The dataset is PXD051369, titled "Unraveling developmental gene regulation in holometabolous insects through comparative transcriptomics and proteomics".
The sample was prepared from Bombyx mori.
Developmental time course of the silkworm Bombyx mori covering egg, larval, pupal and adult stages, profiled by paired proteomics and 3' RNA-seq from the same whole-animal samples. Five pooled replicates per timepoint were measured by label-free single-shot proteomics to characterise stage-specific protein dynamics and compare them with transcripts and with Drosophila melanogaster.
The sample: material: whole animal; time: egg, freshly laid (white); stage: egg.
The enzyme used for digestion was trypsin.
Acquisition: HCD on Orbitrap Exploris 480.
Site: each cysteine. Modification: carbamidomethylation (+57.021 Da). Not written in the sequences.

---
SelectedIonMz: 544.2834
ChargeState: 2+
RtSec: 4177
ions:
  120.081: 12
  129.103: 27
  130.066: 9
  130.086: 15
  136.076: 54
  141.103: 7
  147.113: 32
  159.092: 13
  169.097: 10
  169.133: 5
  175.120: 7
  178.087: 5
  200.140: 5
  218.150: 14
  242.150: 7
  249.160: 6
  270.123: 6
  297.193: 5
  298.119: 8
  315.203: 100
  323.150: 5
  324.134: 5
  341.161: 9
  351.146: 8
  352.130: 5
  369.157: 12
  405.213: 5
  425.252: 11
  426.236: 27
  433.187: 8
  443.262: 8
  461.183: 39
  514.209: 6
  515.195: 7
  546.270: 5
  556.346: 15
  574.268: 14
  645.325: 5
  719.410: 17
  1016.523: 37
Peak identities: 147.113: y1 +K, 218.150: y2 +A, 315.203: y3 +P, 443.262: y4 +Q, 556.346: y5 +L, 719.410: y6 +Y, 1016.523: y8 +Q(-nh3)W, 369.157: b3 +AQ(-nh3)W, 129.103: y1-H2O, 130.086: y1-NH3, 200.140: y2-H2O, 297.193: y3-H2O, 425.252: y4-H2O, 426.236: y4-NH3, 351.146: b3-H2O, 352.130: b3-NH3, 514.209: b4-H2O, 515.195: b4-NH3, 341.161: a3, 141.103: internal PA-CO, 169.097: internal PA, 242.150: internal LQ, 270.123: internal Q(-nh3)W-CO, 298.119: internal Q(-nh3)W, 405.213: internal YLQ, 461.183: internal Q(-nh3)WY, 574.268: internal Q(-nh3)WYL, 136.076: imm. Y, 159.092: imm. W
Call: AQ(-nh3)WYLQPAK (favoured)
Observed mass: 1086.552 Da